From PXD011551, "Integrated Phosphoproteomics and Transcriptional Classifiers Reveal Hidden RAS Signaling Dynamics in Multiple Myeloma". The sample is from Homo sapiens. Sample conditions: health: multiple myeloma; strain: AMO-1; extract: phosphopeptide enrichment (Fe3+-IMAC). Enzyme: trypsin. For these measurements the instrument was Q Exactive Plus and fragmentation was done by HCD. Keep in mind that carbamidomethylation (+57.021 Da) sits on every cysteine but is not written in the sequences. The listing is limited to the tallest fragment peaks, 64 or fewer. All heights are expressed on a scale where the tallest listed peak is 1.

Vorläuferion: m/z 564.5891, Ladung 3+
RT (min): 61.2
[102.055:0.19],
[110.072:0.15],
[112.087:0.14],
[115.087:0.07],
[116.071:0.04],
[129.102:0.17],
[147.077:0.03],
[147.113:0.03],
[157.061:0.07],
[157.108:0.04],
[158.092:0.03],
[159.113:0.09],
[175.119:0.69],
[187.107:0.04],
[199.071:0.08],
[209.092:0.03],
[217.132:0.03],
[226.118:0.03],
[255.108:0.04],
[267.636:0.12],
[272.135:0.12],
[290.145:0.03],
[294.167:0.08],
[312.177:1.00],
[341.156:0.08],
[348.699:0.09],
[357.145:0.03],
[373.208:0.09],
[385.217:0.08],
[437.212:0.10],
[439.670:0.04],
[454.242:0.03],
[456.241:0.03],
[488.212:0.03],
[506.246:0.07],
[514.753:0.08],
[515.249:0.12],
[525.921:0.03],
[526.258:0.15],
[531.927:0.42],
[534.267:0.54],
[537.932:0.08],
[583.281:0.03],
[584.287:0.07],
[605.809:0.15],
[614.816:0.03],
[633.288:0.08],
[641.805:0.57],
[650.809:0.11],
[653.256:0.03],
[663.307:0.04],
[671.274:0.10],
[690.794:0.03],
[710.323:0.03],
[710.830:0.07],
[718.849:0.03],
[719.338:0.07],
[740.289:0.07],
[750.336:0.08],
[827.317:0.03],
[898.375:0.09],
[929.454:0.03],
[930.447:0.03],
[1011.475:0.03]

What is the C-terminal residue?
Arginine (R).

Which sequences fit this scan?
RDS[Phospho]LEEGELRDHR [high, 99%]

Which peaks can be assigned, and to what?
{"y1": 175.119, "y2": 312.177, "y5(2+)": 348.699, "b2": 272.135, "b11(2+)": 690.794, "y1-H2O": 157.108, "y1-NH3": 158.092, "y2-H2O": 294.167, "y12-H3PO4(2+)": 719.338, "b2-NH3": 255.108, "b3-H3PO4": 341.156, "b4-H3PO4": 454.242, "b5-H3PO4": 583.281, "b9-H3PO4": 1011.475, "b10-H3PO4(2+)": 584.287, "b11-H3PO4(2+)": 641.805, "p-H3PO4(3+)": 531.927, "int(LRD)": 385.217, "imm E": 102.055, "imm H": 110.072, "imm R-NH3": 112.087}

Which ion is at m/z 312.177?
At m/z 312.177: y2, corresponding to the last 2 residues (HR), charge 1+.